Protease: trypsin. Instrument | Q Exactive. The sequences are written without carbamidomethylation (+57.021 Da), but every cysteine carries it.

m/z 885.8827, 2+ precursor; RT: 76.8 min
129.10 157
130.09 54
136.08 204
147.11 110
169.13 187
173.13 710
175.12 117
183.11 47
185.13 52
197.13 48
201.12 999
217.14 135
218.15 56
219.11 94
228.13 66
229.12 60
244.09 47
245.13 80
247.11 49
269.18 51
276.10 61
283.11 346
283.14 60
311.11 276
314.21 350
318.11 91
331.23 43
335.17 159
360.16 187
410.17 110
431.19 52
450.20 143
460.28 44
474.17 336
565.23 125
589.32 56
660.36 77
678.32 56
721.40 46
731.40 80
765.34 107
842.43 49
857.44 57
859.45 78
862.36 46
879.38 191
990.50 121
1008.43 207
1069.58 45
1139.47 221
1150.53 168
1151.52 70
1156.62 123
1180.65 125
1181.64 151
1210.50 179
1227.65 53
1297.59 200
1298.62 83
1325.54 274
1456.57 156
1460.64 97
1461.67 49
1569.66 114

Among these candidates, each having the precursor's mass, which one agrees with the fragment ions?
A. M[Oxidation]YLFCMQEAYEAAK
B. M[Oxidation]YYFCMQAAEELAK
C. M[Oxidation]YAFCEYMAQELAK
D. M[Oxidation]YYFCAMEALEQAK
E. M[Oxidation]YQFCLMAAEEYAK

Result: B, M[Oxidation]YYFCMQAAEELAK. The number of matched b and y ions is 4 for A, 14 for B, 6 for C, 8 for D and 4 for E.

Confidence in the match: 0.99
Peak assignments: 201.12 is y2-NH3, 314.21 is y3-NH3, 283.11 is a2, 474.17 is b3, 311.11 is b2, 136.08 is immonium Y, 1297.59 is y11, 1150.53 is y10, 129.10 is y1-H2O, 990.50 is y9, 410.17 is b3-CH4SO, 147.11 is y1, 1460.64 is y12, 731.40 is y7, 859.45 is y8, 660.36 is y6, 218.15 is y2, 589.32 is y5, 130.09 is y1-NH3, 185.13 is LA internal, 842.43 is y8-NH3, 247.11 is b2-CH4SO, 460.28 is y4, 331.23 is y3